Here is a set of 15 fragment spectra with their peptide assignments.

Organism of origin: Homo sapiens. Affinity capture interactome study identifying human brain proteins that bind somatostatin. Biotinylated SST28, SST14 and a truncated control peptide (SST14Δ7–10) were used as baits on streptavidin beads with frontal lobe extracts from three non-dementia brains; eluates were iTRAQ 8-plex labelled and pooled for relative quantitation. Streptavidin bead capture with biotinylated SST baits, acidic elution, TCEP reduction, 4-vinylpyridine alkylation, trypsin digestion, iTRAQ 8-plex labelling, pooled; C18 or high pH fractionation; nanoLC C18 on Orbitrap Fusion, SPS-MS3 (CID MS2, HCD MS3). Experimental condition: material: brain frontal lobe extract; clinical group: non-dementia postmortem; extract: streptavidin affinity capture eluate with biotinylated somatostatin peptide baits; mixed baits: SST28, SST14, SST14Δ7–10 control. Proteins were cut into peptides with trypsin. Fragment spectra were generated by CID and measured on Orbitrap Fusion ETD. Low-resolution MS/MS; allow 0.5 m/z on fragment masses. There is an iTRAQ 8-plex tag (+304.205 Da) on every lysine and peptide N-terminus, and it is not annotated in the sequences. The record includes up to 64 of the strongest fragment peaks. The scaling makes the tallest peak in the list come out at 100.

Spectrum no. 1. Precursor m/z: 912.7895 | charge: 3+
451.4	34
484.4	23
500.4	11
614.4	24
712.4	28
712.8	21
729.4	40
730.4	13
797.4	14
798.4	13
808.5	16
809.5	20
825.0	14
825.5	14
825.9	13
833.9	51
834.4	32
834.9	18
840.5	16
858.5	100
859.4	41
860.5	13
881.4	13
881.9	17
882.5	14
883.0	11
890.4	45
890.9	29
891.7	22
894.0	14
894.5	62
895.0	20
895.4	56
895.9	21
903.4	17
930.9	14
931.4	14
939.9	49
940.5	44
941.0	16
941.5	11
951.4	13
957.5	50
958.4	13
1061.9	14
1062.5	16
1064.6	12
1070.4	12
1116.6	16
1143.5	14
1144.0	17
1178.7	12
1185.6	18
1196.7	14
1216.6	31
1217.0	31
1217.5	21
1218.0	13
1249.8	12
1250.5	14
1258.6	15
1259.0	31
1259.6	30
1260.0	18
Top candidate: TSQNSELNNMQDLVEDYK
Confidence: 0.99
Mods: only the fixed ones; Observed mass: 2735.347 Da
Ions assigned:
ion	m/z
y1	451.4
y2	614.4
y3	729.4
y4	858.5
y5	957.5
y7	1185.6
b7	1064.6
b8	1178.7
b10++	712.8
b12++	833.9
b13++	890.4
b14++	939.9
b16++	1062.5
b17++	1143.5
y4-H2O	840.5
b12-H2O++	825.0
b13-H2O++	881.4
y3 iso1	730.4
y4 iso1	859.4
y5 iso1	958.4

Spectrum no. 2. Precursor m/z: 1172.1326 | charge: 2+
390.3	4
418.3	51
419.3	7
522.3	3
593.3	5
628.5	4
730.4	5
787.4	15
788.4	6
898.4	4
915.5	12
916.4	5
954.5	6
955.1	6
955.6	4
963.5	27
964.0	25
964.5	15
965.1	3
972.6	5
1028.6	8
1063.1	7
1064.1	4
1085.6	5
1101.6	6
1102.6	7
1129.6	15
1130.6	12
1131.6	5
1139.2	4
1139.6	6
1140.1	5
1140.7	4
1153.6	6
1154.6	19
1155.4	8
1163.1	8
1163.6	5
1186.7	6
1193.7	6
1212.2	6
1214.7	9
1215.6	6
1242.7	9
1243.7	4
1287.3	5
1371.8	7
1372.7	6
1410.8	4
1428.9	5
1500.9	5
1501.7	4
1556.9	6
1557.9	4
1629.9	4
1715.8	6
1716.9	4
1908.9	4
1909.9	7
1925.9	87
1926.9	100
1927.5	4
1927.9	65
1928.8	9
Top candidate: IPLSQEEITLQGHAFEAR
Confidence: 0.99
Mods: only the fixed ones; Observed mass: 2342.251 Da
Ions assigned:
ion	m/z
y4	522.3
y5	593.3
y6	730.4
y7	787.4
y8	915.5
y9	1028.6
y10	1129.6
y11	1242.7
y12	1371.8
y13	1500.9
y15	1715.8
y17	1925.9
y17++	963.5
b1	418.3
b3	628.5
b6	972.6
b7	1101.6
b8	1214.7
b10	1428.9
b11	1556.9
y8-NH3	898.4
y17-NH3	1908.9
b10-H2O	1410.8
a1	390.3
a8	1186.7
precursor-H2O++	1163.1
b1 iso1	419.3
y7 iso1	788.4
y8 iso1	916.4
y10 iso1	1130.6
b8 iso1	1215.6
y11 iso1	1243.7
y12 iso1	1372.7
y13 iso1	1501.7
b11 iso1	1557.9
y15 iso1	1716.9
y17 iso1	1926.9

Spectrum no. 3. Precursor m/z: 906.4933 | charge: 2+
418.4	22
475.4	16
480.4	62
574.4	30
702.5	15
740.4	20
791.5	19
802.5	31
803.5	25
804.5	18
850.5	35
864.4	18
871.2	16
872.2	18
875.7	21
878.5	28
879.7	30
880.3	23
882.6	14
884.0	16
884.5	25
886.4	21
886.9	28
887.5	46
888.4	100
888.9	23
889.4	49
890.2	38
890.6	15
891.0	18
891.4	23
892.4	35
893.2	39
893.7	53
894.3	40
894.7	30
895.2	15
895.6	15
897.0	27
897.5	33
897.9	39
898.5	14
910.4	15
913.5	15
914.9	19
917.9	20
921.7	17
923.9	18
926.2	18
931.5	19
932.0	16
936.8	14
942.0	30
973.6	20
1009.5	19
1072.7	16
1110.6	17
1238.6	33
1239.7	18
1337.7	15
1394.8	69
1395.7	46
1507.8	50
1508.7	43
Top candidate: LGVQTVAVYSEADR
Confidence: 0.99
Mods: only the fixed ones; Observed mass: 1810.972 Da
Ions assigned:
ion	m/z
y6	740.4
y8	910.4
y9	1009.5
y10	1110.6
y11	1238.6
y12	1337.7
y13	1394.8
b1	418.4
b2	475.4
b3	574.4
b4	702.5
b7	973.6
b8	1072.7
b6-H2O	884.5
precursor-H2O++	897.9
y11 iso1	1239.7
y13 iso1	1395.7

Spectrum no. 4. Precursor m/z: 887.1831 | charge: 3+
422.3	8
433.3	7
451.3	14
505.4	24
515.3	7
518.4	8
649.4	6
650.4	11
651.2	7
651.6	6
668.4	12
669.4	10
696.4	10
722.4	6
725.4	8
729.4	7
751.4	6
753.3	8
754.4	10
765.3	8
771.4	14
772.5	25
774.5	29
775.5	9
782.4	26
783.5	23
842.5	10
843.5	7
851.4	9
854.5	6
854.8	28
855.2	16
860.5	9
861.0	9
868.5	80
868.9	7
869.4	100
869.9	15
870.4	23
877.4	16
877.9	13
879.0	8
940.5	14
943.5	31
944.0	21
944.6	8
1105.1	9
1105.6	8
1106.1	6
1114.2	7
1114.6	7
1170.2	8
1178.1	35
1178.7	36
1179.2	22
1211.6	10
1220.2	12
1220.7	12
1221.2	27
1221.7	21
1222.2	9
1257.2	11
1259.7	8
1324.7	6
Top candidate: QFSSADEAALKEPIIK
Confidence: 0.99
Mods: only the fixed ones; Observed mass: 2658.527 Da
Ions assigned:
ion	m/z
y1	451.3
y4	774.5
y10++	861.0
y15++	1114.2
b4	754.4
b6	940.5
b9	1211.6
b10	1324.7
b12++	943.5
b3-H2O	649.4
b3-NH3	650.4
y4 iso1	775.5

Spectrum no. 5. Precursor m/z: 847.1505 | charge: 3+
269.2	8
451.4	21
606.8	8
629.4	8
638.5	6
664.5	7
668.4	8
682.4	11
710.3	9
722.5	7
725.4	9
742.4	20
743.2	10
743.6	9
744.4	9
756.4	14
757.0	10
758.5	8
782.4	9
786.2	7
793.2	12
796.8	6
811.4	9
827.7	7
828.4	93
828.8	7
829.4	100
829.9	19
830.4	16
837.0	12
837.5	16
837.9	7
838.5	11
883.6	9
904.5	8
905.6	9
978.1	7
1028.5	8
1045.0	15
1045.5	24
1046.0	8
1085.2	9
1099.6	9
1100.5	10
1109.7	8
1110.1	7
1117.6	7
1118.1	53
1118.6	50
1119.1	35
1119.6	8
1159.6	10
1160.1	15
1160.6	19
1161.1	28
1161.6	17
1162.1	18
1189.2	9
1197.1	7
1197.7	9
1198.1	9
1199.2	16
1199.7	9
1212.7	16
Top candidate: SYLNMDAIMEAIKK
Confidence: 0.90
Mods: only the fixed ones; Observed mass: 2538.430 Da
Ions assigned:
ion	m/z
y1	451.4
y2	883.6
y6++	664.5
y8++	756.4
b3	668.4
b4	782.4
b6	1028.5
b7	1099.6
b8	1212.7
b8++	606.8
b12++	829.4
b13++	1045.5

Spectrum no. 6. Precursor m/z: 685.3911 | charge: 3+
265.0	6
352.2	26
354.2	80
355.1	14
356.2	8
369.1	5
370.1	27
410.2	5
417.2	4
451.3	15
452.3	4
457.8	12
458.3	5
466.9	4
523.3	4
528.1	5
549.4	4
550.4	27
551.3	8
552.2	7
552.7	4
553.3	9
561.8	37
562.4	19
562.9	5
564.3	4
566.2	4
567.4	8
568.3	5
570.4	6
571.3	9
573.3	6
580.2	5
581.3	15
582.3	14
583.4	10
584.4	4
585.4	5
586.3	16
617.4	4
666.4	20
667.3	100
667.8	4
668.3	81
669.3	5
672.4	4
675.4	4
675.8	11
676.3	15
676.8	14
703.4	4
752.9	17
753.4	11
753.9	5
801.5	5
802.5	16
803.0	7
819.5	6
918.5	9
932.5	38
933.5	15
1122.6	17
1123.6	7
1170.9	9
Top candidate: AEVNTIPGFDGVVK
Confidence: 0.90
Mods: only the fixed ones; Observed mass: 2053.151 Da
Ions assigned:
ion	m/z
y1	451.3
y2	550.4
y4++	354.2
y8	1122.6
y8++	561.8
b5	819.5
b6	932.5
b9++	617.4
b11++	703.4
b12++	752.9
b3-H2O	586.3
b13++ or b5-NH3	802.5
y1 iso1	452.3
y2 iso1	551.3
b6 iso1	933.5
y8 iso1	1123.6

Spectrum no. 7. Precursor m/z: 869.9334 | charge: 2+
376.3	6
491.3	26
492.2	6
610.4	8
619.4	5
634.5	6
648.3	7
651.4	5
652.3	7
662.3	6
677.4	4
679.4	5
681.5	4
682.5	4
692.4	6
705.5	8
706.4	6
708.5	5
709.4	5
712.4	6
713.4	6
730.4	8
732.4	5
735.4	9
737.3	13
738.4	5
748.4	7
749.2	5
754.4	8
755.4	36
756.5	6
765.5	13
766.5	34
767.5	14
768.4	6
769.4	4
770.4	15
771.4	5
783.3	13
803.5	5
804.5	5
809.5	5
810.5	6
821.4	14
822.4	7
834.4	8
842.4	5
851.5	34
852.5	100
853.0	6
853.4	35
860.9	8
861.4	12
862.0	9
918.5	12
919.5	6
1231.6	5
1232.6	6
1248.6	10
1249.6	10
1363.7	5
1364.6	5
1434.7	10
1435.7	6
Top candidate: ADQLADESLESTR
Confidence: 0.99
Mods: only the fixed ones; Observed mass: 1737.852 Da
Ions assigned:
ion	m/z
y6	692.4
y7	821.4
y11	1248.6
y12	1363.7
y12++	682.5
b1	376.3
b2	491.3
b3	619.4
b4	732.4
b6	918.5
y7-NH3	804.5
y11-NH3	1231.6
precursor-H2O++	860.9
y7 iso1	822.4
y11 iso1	1249.6
y12 iso1	1364.6

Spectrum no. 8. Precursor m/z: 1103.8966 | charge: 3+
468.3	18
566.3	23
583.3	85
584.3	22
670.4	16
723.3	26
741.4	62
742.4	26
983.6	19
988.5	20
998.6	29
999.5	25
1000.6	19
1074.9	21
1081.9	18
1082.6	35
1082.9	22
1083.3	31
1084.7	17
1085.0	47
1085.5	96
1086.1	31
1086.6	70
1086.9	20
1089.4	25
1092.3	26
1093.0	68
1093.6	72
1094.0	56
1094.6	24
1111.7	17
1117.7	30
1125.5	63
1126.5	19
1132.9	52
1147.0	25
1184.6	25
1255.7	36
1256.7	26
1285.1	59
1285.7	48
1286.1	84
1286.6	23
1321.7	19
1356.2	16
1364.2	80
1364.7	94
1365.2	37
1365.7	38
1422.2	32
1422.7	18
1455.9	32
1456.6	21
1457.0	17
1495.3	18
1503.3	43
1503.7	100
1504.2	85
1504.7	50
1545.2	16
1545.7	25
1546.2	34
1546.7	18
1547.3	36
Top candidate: YDSAPATDGSGTALGWTVAWKNNYR
Confidence: 0.90
Mods: only the fixed ones; Observed mass: 3308.668 Da
Ions assigned:
ion	m/z
y4	566.3
y5	998.6
y6	1184.6
y7	1255.7
y9	1455.9
y17++	1093.6
y21++	1285.1
y23++	1364.2
b1	468.3
b2	583.3
b3	670.4
b4	741.4
b8	1125.5
y14-H2O++	983.6
b4-H2O or y17-H2O+++	723.3
b2 iso1	584.3
b4 iso1	742.4
b8 iso1	1126.5
y7 iso1	1256.7

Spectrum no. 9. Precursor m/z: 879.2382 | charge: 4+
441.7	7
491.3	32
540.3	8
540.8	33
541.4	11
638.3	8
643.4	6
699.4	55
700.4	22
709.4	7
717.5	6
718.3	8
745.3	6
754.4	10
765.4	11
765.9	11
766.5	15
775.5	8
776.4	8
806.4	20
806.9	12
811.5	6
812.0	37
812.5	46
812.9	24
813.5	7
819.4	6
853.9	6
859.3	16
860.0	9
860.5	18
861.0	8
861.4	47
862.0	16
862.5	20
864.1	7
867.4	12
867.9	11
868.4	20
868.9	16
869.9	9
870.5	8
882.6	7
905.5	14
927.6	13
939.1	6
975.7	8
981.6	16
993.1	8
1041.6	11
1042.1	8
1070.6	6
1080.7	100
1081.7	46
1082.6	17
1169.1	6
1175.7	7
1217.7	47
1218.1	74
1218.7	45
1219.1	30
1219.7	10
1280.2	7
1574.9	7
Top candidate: VAPAPAAVVPPTGPGMAPVPTGVFTDIPISNIR
Confidence: 0.90
Mods: only the fixed ones; Observed mass: 3512.924 Da
Ions assigned:
ion	m/z
y6	699.4
y7	812.5
y8	927.6
y10	1175.7
y23++	1169.1
y24++	1218.1
b4	643.4
b6	811.5
b7	882.6
b7++	441.7
b8	981.6
b9	1080.7
b9++	540.8
y14++ or b14++	765.4
y19++ or b19++	993.1
y20++ or b20++	1041.6
y6 iso1	700.4
b9 iso1	1081.7

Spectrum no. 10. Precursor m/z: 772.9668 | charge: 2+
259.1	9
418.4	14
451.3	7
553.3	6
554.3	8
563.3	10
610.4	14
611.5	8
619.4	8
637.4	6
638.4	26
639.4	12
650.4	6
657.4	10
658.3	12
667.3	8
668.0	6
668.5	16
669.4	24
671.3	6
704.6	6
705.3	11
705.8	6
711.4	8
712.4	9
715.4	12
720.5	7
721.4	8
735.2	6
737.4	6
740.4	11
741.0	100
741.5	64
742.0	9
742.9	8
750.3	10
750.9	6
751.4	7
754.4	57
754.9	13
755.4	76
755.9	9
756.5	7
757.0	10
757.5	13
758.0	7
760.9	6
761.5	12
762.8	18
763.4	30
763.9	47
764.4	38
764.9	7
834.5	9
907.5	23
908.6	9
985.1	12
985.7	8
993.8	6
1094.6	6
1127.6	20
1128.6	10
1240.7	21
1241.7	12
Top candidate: IGYPVM(+15.99)IK
Confidence: 0.90
Mods: oxidation on M6; Observed mass: 1543.919 Da
Ions assigned:
ion	m/z
y1	451.3
y3	711.4
y5	907.5
y7	1127.6
b1	418.4
b3	638.4
b5	834.5
b7	1094.6
a3	610.4
precursor-H2O++	763.9
b3 iso1	639.4
y5 iso1	908.6
y7 iso1	1128.6

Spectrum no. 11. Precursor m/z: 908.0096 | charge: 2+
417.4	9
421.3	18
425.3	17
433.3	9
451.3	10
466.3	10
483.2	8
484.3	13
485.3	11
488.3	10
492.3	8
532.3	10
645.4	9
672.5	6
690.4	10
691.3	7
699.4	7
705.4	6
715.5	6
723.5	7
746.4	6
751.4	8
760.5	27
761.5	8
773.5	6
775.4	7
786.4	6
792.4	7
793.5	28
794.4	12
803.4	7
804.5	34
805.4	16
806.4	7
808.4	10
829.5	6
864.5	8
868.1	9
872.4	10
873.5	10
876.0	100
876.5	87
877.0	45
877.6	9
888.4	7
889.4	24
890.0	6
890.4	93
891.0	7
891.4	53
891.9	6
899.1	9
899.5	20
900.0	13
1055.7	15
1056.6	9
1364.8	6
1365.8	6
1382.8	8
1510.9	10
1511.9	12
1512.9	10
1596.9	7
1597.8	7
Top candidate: QVLDNLTM(+15.99)EK
Confidence: 0.90
Mods: oxidation on M8; Observed mass: 1814.005 Da
Ions assigned:
ion	m/z
y1	451.3
y6	1055.7
y9	1382.8
b2	532.3
b3	645.4
b4	760.5
b1 or y1-H2O	433.3
precursor-H2O++	899.1
b4 iso1	761.5
y6 iso1	1056.6

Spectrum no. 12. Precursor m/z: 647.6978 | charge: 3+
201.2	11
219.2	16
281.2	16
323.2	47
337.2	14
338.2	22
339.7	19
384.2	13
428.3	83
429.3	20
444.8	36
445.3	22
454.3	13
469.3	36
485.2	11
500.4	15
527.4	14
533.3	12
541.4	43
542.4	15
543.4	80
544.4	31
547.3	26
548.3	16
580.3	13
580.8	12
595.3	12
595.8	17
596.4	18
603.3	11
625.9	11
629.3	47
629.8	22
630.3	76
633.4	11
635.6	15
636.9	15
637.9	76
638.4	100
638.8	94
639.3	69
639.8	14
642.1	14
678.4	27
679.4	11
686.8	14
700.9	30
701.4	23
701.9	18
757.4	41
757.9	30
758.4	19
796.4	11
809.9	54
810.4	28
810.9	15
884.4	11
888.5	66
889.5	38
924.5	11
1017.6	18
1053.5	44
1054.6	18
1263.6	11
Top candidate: LSQYQEPLHLPGVR
Confidence: 0.99
Mods: only the fixed ones; Observed mass: 1940.072 Da
Ions assigned:
ion	m/z
y4	428.3
y5	541.4
y6	678.4
y6++	339.7
y8	888.5
y8++	444.8
y9	1017.6
b3	633.4
b4	796.4
b5	924.5
b6	1053.5
b8	1263.6
b9++	700.9
b10++	757.4
y9-H2O++	500.4
precursor-H2O+++	642.1
y4 iso1	429.3
y5 iso1	542.4
y6 iso1	679.4
y8 iso1	889.5
b6 iso1	1054.6

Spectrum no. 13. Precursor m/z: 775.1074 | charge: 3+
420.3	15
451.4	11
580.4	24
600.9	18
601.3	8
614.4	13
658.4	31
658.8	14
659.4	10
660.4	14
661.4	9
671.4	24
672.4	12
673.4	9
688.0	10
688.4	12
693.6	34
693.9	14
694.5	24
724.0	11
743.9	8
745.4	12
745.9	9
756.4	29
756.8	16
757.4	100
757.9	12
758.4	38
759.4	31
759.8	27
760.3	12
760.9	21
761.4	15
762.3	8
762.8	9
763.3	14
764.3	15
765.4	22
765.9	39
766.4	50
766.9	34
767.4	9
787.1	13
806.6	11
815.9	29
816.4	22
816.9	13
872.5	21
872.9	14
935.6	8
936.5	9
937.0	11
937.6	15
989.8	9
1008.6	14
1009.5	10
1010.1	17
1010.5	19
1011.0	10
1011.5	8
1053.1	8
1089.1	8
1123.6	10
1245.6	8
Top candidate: KSFNDDAMLIEK
Confidence: 0.99
Mods: only the fixed ones; Observed mass: 2322.300 Da
Ions assigned:
ion	m/z
y1	451.4
y2	580.4
y3	693.6
y4	806.6
y5	937.6
y6	1008.6
y7	1123.6
b5++	600.9
b6++	658.4
b7++	693.9
b9++	815.9
b10++	872.5
b11++	937.0
y6 iso1	1009.5

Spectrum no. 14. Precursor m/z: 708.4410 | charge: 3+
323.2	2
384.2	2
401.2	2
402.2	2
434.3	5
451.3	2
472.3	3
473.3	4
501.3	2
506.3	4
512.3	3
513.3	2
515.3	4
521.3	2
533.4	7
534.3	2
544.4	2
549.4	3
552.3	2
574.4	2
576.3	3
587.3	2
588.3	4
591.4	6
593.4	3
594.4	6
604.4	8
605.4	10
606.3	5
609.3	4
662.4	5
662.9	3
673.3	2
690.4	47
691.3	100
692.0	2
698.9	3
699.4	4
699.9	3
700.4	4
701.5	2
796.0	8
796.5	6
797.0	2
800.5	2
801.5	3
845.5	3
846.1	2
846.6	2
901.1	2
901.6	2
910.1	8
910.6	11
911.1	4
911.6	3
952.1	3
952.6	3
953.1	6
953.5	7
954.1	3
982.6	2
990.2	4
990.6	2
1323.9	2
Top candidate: EVPAVPETLKK
Confidence: 0.90
Mods: only the fixed ones; Observed mass: 2122.301 Da
Ions assigned:
ion	m/z
y4++	549.4
y6	1323.9
y6++	662.4
y9++	796.0
y10++	845.5
b2	533.4
b5	800.5
b2-H2O	515.3
b2 iso1	534.3

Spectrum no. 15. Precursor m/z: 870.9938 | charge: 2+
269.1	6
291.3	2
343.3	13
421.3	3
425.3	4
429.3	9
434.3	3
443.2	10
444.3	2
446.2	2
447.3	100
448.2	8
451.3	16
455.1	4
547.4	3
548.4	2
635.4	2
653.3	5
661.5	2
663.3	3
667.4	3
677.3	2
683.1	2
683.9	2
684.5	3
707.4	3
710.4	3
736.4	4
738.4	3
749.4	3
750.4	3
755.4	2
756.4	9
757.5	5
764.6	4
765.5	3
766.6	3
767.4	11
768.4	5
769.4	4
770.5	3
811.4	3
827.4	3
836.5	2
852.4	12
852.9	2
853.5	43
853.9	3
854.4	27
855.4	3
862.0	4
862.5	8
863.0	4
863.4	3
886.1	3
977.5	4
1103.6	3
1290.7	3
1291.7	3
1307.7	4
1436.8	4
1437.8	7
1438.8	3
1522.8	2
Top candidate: ELAEDDSILK
Confidence: 0.90
Mods: only the fixed ones; Observed mass: 1739.973 Da
Ions assigned:
ion	m/z
y1	451.3
y3	677.3
y4	764.6
y9	1307.7
b6	977.5
precursor-H2O++	862.0